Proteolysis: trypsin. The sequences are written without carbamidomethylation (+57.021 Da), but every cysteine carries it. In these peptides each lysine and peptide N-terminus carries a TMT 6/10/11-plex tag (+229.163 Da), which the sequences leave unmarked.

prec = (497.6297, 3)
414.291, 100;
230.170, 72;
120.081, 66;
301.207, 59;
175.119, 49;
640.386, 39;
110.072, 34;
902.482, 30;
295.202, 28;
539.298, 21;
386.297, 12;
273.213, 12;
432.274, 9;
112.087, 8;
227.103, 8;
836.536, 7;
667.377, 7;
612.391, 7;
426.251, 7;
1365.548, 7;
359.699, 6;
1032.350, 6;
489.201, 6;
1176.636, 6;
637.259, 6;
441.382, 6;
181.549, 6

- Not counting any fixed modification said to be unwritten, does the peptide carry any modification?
  No, nothing to report.

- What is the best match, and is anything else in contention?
  ALPEFDGKR - 98%

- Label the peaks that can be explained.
  175.119 [y1]; 295.202 [y3 2+]; 426.251 [y5 2+]; 539.298 [y7 2+]; 301.207 [b1]; 414.291 [b2]; 640.386 [b4]; 902.482 [b6]; 273.213 [a1]; 386.297 [a2]; 612.391 [a4]; 227.103 [int(PE)]; 489.201 [int(PEFD)]; 112.087 [Imm-R-NH3]; 120.081 [Imm-F]; 230.170 [tag ion]

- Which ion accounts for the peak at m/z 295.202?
  The ion observed at m/z 295.202 is y3 2+. It represents the last 3 residues (GKR), charge 2+.

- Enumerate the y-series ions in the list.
  y1, y3, y5 and y7.

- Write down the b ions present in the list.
  b1, b2, b4 and b6.